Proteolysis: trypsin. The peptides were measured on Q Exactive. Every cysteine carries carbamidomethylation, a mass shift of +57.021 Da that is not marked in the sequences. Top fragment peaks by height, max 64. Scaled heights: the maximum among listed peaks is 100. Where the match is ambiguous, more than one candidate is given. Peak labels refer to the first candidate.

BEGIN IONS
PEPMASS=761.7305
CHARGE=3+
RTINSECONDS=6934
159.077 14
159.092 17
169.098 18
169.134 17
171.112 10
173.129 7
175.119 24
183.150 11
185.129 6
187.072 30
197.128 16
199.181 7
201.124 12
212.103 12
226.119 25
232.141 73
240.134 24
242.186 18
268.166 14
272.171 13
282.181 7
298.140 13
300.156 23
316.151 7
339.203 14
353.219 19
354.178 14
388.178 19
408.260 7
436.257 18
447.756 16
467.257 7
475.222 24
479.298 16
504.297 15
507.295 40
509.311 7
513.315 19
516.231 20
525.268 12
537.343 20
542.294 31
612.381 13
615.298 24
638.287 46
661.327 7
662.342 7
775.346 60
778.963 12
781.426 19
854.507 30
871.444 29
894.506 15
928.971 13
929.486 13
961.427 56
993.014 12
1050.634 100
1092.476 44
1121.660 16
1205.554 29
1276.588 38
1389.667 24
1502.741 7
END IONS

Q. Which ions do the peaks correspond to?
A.
* 232.141 = y2
* 775.346 = y7
* 961.427 = y8
* 638.287 = y6
* 1092.476 = y9
* 1276.588 = y11
* 542.294 = b5
* 187.072 = b2
* 1205.554 = y10
* 871.444 = y16²⁺
* 240.134 = int(PAA)
* 175.119 = y1
* 475.222 = y5
* 1389.667 = y12
* 300.156 = b3
* 537.343 = int(PAALLA)
* 353.219 = int(PAAL)
* 781.426 = b8
* 388.178 = y7²⁺
* 169.098 = int(PA)
* 242.186 = int(LK)
* 159.092 = immonium W
* 447.756 = b9²⁺
* 894.506 = b9
* 504.297 = b10²⁺
* 354.178 = int(NPAA)
* 159.077 = a2
* 212.103 = int(NP)
* 525.268 = b5-NH3
* 185.129 = int(AL)

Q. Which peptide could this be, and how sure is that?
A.
- DALKNPAALLALMWHYAGDGR	99%

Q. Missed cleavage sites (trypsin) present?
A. Cleavage did not occur after K4; the total is 1.

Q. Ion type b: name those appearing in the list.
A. b2, b3, b5, b8, b9 and b10.

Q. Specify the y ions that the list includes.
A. y1, y2, y5, y6, y7, y8, y9, y10, y11, y12 and y16.